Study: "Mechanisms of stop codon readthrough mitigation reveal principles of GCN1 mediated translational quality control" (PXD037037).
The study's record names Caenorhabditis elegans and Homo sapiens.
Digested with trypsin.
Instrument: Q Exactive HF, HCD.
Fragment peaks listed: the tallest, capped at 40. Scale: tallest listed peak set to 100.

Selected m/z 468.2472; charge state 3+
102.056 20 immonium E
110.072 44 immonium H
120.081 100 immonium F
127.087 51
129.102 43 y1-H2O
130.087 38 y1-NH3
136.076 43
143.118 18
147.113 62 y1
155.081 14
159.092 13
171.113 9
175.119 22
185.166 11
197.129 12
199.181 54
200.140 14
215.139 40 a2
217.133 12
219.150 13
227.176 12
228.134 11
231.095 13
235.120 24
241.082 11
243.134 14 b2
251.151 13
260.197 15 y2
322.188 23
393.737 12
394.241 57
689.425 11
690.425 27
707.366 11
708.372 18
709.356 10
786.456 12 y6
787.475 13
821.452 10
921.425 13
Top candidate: IEESGTFEHLIK (90%)
Formula: C63H99N15O21
Calculated mass: 1401.7140 Da
Matched intensity: 40%
Cleavages seen: 4 of 11
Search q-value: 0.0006